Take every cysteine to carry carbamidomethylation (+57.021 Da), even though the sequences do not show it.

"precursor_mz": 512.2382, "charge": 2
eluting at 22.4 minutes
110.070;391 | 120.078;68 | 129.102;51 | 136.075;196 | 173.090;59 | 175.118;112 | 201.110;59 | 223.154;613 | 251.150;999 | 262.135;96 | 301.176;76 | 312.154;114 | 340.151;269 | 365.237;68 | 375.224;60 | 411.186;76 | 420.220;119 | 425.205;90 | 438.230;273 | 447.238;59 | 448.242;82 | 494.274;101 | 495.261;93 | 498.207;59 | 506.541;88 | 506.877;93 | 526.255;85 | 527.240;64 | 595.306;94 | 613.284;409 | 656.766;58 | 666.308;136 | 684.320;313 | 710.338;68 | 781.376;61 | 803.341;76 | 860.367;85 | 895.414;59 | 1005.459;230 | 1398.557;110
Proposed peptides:
1. (pyro)-QEVASTDYK, 90%
Modified residues: cyclisation to pyroglutamate on the N-terminus; Molecular formula: C44H66N10O18; Precursor mass error: +6.0 ppm; Explained intensity: 29%; Bond coverage: 4 of 8; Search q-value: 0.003; From protein: Transmembrane protein 41B (A0A1Z5L6K6); Observed mass: 1022.462 Da
Fragment annotation: 425.205 [y3], 526.255 [y4], 613.284 [y5], 684.320 [y6], 340.151 [b3], 411.186 [b4], 129.102 [y1-H2O], 666.308 [y6-H2O], 895.414 [y8-NH3], 312.154 [a3], 136.075 [imm Y]

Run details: Derived from Ornithodoros moubata. Sample conditions: material: saliva; time: adult. The digest was prepared with trypsin. Spectra were acquired on TripleTOF 6600.